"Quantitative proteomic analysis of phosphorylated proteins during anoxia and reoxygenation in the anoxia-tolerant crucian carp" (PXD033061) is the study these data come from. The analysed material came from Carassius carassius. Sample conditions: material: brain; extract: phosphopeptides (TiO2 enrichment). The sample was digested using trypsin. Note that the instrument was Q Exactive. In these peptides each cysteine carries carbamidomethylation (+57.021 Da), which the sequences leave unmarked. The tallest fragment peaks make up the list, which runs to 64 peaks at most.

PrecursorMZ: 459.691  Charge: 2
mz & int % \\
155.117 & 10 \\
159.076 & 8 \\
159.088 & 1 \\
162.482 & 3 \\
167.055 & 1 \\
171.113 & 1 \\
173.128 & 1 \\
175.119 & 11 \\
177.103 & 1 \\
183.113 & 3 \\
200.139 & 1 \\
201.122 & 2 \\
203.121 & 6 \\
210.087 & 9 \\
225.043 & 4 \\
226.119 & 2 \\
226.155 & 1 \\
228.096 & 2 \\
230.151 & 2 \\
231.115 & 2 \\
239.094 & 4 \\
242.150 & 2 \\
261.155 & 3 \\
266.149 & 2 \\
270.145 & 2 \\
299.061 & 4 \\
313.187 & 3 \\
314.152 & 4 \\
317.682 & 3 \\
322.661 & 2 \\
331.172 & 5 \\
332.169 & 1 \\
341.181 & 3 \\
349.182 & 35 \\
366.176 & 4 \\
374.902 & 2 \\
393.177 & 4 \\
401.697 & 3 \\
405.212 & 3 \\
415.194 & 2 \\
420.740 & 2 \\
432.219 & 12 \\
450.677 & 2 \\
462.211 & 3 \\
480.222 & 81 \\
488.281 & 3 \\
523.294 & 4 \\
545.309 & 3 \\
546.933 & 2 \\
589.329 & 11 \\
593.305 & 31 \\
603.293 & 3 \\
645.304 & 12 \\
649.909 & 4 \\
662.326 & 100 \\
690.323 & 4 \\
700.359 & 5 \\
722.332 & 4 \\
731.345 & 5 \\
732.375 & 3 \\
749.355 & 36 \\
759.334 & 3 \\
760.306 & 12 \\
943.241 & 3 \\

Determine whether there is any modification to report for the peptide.
Yes (phosphorylation on S3).

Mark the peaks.
175.12 is y1 +R; 349.18 is y3 +SS; 480.22 is y4 +M; 593.31 is y5 +L; 760.31 is y6 +S[Phospho]; 159.08 is b2 +AS; 331.17 is y3-H2O; 462.21 is y4-H2O; 662.33 is y6-H3PO4; 749.36 is y7-H3PO4; 228.10 is b3-H3PO4; 341.18 is b4-H3PO4

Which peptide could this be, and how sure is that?
* ASS[Phospho]LMSSR (0.99)

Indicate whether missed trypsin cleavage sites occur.
No.

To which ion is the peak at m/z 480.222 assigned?
m/z 480.222, ion y4, the last 4 residues (MSSR), charge 1+.

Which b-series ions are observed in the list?
b2.

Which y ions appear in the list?
y1, y3, y4, y5 and y6.